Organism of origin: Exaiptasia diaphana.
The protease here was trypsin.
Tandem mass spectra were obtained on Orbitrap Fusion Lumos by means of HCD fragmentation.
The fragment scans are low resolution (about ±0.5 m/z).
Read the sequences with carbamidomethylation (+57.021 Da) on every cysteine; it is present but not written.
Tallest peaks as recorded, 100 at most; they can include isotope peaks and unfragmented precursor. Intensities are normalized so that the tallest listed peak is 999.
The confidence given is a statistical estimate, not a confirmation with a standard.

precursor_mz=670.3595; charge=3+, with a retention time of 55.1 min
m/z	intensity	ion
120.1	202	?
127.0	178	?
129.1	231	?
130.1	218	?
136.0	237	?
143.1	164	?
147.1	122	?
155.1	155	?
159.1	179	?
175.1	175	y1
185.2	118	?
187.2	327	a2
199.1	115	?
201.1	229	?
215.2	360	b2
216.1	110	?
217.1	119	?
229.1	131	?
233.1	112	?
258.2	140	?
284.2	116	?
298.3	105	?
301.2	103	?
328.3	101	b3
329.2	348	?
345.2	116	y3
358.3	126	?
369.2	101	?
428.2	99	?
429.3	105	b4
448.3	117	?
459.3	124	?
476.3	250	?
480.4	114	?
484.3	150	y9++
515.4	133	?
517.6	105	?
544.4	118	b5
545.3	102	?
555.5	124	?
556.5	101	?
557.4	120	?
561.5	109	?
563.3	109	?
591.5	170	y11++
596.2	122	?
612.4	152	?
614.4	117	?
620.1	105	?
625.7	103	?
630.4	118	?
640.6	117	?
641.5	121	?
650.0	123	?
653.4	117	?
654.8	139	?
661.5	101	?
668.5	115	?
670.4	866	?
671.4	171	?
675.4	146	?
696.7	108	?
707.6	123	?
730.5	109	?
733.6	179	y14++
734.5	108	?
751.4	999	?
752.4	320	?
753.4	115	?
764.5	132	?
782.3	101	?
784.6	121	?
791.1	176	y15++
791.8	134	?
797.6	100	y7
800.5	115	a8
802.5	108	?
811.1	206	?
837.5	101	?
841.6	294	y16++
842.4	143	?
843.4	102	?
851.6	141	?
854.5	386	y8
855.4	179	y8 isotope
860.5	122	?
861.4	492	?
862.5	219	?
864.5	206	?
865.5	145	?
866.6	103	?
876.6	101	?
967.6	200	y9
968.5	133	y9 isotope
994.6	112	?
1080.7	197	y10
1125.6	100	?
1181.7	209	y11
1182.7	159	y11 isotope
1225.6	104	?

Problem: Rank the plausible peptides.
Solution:
1. VDITDGQVTLLGEHSVIGR (confidence 99%)

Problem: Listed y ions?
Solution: y1, y3, y7, y8, y9, y10, y11, y14, y15 and y16.